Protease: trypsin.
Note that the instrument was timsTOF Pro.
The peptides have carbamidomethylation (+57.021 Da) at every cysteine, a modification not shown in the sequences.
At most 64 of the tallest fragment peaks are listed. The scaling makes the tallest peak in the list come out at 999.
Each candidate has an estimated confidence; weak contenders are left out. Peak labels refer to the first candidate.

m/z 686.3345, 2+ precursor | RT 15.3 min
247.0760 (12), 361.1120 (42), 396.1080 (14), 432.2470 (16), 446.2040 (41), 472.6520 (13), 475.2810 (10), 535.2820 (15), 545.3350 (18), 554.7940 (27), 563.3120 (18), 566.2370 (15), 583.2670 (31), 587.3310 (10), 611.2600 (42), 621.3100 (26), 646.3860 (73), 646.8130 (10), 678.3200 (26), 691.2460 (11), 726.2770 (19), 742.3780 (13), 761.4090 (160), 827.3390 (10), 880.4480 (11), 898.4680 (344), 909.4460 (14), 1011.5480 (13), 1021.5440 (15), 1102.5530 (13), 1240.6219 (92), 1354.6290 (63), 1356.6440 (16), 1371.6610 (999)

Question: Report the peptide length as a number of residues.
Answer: Residue count: 12.

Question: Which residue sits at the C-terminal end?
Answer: Arginine, R.

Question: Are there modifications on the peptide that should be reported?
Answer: No, none to report.

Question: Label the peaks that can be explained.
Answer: parent at 1371.6610; y8 at 898.4680; y7 at 761.4090; y11 at 1240.6219; y6 at 646.3860; b3 at 361.1120; b5 at 611.2600; y10-NH3^2 at 554.7940; b6 at 726.2770; y10^2 at 563.3120; y5 at 545.3350; y4 at 432.2470; y9 at 1011.5480; b2 at 247.0760; y8-H2O at 880.4480; b7 at 827.3390

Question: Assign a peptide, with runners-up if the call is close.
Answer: {"MDNIHDTLSGLR": "near certain"}

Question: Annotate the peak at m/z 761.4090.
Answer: m/z 761.4090: y7, the last 7 residues (DTLSGLR), charge 1+.

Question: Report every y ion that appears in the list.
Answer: y4, y5, y6, y7, y8, y9, y10 and y11.

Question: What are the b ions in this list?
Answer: b2, b3, b5, b6 and b7.

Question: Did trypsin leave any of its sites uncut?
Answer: It has none.